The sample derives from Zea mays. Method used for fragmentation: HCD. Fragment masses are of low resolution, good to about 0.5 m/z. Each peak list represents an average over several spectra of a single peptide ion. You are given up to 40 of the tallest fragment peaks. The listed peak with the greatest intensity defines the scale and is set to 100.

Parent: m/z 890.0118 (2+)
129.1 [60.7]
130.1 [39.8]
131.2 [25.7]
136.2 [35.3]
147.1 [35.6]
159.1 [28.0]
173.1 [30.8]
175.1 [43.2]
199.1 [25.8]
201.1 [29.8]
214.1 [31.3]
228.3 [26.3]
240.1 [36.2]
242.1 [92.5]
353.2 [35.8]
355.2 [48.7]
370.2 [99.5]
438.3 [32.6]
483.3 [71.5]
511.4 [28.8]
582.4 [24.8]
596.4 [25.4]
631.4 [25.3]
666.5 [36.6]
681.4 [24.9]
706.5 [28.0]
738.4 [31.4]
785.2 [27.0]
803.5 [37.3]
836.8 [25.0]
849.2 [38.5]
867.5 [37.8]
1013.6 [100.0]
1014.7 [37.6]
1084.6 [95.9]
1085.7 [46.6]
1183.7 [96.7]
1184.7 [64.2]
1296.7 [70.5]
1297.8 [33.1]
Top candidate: IQQLIVAPLHYVQEK
Assignment confidence: 99%
Mods: none
Molecular formula: C83H135N21O22
Bonds covered: 9 of 14
Order not shown by the fragments: I1-Q2, P8-L9, Y11-E14
Annotation: 129.1 is y1-H2O+; 136.2 is imm. Y; 147.1 is y1+; 214.1 is a2+; 242.1 is b2+; 353.2 is b3-NH3+; 370.2 is b3+; 483.3 is b4+; 596.4 is b5+; 666.5 is y5+; 803.5 is y6+; 1013.6 is y8+; 1014.7 is y8+ M+1; 1084.6 is y9+; 1085.7 is y9+ M+1; 1183.7 is y10+; 1184.7 is y10+ M+1; 1296.7 is y11+; 1297.8 is y11+ M+1